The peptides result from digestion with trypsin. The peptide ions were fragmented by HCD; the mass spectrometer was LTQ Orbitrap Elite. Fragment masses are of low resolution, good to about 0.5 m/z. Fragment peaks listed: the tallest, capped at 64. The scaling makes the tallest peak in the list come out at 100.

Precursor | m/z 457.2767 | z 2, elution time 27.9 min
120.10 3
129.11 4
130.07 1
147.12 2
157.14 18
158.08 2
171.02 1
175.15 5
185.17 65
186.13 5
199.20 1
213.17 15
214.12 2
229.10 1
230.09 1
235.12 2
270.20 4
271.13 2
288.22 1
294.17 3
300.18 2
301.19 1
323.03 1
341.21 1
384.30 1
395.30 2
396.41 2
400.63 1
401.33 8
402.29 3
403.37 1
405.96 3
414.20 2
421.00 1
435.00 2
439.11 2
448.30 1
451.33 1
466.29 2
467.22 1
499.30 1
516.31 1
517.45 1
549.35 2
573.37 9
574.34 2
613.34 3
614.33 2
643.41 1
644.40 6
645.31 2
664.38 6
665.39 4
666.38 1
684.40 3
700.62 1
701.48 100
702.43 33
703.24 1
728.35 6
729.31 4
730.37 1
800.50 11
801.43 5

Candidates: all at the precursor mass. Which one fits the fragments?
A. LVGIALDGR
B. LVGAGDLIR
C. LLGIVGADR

Pick B, LVGAGDLIR. Count the b and y ions that match: 8 for A, 13 for B and 4 for C.

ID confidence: 0.99
Peaks accounted for: y7 = 701.48; a2 = 185.17; y7 isotope = 702.43; y1-H2O = 157.14; b2 = 213.17; y8 = 800.50; y5 = 573.37; y3 = 401.33; y6 = 644.40; y1 = 175.15; y8 isotope = 801.43; y3 isotope = 402.29; y7-NH3 = 684.40; y5 isotope = 574.34; y6 isotope = 645.31